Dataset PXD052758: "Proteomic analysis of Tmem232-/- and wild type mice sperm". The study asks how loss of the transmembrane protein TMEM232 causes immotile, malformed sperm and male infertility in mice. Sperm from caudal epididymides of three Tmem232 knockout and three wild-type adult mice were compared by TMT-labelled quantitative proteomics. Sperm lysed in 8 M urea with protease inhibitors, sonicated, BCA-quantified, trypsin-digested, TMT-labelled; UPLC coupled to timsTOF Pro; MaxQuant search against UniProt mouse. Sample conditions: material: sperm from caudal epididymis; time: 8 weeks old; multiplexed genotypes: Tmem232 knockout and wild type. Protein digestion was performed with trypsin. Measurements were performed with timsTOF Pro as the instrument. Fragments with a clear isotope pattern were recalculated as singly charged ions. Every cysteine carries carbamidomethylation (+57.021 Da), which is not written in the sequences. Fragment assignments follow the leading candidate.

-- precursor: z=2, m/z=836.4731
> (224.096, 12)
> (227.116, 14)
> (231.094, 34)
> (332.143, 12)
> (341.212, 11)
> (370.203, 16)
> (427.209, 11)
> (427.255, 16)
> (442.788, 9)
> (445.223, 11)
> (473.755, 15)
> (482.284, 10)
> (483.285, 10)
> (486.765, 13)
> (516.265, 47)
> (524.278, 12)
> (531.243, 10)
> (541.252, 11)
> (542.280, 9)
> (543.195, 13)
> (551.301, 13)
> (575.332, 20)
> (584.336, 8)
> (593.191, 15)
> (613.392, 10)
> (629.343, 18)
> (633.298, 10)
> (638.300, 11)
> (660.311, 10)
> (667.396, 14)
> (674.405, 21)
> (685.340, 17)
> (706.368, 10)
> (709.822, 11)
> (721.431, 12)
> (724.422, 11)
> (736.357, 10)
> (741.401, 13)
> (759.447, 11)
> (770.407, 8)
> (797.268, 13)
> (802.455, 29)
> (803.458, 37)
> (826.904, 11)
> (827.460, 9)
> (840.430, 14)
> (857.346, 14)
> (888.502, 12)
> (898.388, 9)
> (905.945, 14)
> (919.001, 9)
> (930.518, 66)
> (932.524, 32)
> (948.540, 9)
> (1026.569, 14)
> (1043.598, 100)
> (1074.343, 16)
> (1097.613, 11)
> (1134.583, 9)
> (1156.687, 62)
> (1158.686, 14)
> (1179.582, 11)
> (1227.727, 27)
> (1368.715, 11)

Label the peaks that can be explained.
- 575.332: y(5)
- 674.405: y(6) +V
- 802.455: y(7) +Q
- 930.518: y(8) +Q
- 1043.598: y(9) +L
- 1156.687: y(10) +L
- 1227.727: y(11) +A
- 721.431: y(13)^2 +TL
- 231.094: b(2) +TE
- 332.143: b(3) +T
- 445.223: b(4) +L
- 516.265: b(5) +A
- 629.343: b(6) +L
- 1097.613: b(10)
- 1026.569: y(9)-17
- 724.422: b(7)-18
- 827.460: prec-18^2

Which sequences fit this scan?
TETLALLQQVMGVLR [high, 99%]